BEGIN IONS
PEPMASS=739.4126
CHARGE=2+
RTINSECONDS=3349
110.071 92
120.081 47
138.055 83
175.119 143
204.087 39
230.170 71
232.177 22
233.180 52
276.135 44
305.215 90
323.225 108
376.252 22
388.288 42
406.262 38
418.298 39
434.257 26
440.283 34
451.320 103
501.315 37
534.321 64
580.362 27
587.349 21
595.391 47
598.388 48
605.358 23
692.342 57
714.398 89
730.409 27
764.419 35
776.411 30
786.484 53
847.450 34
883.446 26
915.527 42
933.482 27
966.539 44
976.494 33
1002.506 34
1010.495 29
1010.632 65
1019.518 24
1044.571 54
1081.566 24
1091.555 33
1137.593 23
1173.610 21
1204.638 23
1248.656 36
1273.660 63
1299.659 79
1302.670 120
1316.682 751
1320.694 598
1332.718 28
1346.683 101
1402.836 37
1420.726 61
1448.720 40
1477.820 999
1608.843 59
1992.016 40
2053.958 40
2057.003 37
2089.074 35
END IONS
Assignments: 175.119 [y1 +R], 786.484 [y7], 915.527 [y8 +E], 1044.571 [y9 +E], 434.257 [b1 +(+304.21)-E], 692.342 [b3 +EE], 933.482 [b5 +LQ], 1091.555 [b7 +SA], 1204.638 [b8 +L], 1002.506 [b6-18], 406.262 [a1], 730.409 [p-18^2], 1477.820 [p], 305.215 [whole tag]
Interpretation: (+304.21)-EEELQSALVR
Match confidence: fairly confident, 90%
Mods: a TMTpro tag on the N-terminus | Calculated monoisotopic mass: 1476.8109 Da | Species: Rattus norvegicus | Residues whose order the peaks leave open: L4-Q5, S6-A7

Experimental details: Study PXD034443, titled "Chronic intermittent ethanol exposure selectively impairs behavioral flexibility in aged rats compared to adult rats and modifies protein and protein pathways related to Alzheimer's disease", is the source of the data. The sample was prepared from Rattus norvegicus. Digest: trypsin. MS used: Q Exactive HF.